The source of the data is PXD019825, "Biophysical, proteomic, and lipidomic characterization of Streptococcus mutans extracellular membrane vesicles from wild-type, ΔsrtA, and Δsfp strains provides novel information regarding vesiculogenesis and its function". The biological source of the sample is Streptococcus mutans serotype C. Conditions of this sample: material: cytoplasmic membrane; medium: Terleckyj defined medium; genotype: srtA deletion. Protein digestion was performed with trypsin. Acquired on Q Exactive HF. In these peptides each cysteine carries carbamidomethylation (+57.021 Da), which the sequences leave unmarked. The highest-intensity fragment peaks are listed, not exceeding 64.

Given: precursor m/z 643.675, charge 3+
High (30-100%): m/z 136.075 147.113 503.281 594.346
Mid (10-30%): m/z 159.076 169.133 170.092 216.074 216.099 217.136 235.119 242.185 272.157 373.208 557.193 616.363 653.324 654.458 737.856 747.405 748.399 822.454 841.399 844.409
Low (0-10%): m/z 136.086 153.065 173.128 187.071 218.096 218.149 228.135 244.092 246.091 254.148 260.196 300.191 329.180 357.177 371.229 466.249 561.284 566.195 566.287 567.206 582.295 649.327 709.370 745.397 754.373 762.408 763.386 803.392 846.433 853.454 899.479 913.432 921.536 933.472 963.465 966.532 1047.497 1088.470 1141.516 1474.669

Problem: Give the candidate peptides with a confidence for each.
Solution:
1) TGIAPHYILAM[Oxidation]ELDQLK: 99%

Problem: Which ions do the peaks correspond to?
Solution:
136.075  Y immonium
147.113  y1
503.281  y4
616.363  y5
373.208  y6^2
159.076  b2
242.185  y2-H2O
272.157  b3
745.397  y6
371.229  y3-NH3
899.479  y8-CH4SO
853.454  b8
357.177  LDQ internal
260.196  y2
254.148  b3-H2O
966.532  b9
963.465  y8